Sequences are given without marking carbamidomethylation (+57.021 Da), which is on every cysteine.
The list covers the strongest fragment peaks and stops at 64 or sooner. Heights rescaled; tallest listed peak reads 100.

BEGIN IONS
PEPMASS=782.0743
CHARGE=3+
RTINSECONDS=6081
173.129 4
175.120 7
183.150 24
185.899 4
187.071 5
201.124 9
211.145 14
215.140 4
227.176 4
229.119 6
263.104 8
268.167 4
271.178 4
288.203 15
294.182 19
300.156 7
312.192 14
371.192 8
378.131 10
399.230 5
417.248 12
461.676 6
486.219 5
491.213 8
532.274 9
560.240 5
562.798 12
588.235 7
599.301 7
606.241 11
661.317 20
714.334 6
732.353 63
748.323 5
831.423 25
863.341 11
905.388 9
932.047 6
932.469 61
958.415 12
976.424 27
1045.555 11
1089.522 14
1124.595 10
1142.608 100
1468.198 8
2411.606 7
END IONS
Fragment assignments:
y1	175.120
y2	288.203
y3	417.248
y4	532.274
y5	661.317
y6	732.353
y7	831.423
y8	932.469
y9	1045.555
y10	1142.608
b2	229.119
b4	491.213
b5	606.241
b8	905.388
b9	976.424
b10	1089.522
y2-NH3	271.178
y10-H2O	1124.595
y10-H2O^2+	562.798
b5-H2O	588.235
b9-H2O	958.415
a2	201.124
int. LP-CO	183.150
int. GE	187.071
int. LP	211.145
int. LT	215.140
int. LL	227.176
int. DF	263.104
int. PLT-H2O	294.182
int. LGE	300.156
int. PLT	312.192
int. LGEA	371.192
int. DFD	378.131
Putative IDs:
  IDFDDLGEALLPLTVAEDELR (99%)
Elemental formula: C104H166N24O37 | Precursor mass error: +7.0 ppm | Bonds covered: 16 of 20 | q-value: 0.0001 | Precursor neutral mass: 2343.201 Da | Stretches of unproven order: I1-D2, F3-D4, L6-E8

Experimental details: The digesting enzyme was trypsin. Ion dissociation was performed by HCD.